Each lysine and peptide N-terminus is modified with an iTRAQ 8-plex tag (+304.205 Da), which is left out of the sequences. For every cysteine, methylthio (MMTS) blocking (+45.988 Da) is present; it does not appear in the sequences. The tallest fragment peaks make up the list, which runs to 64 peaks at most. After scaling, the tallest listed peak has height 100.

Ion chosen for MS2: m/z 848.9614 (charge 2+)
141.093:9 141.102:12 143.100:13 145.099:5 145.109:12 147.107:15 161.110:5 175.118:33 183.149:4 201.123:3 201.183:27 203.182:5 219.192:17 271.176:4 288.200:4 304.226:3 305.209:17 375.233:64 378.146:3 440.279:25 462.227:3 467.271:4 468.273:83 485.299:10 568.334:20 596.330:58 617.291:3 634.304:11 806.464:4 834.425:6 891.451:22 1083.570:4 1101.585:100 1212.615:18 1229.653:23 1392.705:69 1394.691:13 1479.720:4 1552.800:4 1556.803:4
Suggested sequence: YQPIGTVSGDSIR
Probability correct: 99%
Mods: only the fixed ones; Chemical formula: C67[13C]7H121N20[15N]O24; Monoisotopic mass: 1695.9099 Da; Mass error: -0.9 ppm; Residues whose order the peaks leave open: P3-I4, T6-V7, S8-D10
Peak assignments: 175.118: y1+, 201.123: int TV, 271.176: y2-NH3+, 288.200: y2+, 305.209: tag ion, 375.233: y3+, 440.279: a1+, 468.273: b1+, 568.334: a2+, 596.330: b2+, 617.291: y6-NH3+, 634.304: y6+, 806.464: b4+, 834.425: y8+, 891.451: y9+, 1083.570: y11-H2O+, 1101.585: y11+, 1212.615: y12-NH3+, 1229.653: y12+, 1392.705: b11-NH3+

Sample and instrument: The sample comes from Trichinella pseudospiralis. Experimental condition: material: excretory-secretory products of muscle larvae; time: muscle larva stage; isolates mixed: USA, Australia, Russia (2 channels each). Digested with trypsin. Which instrument? Q Exactive.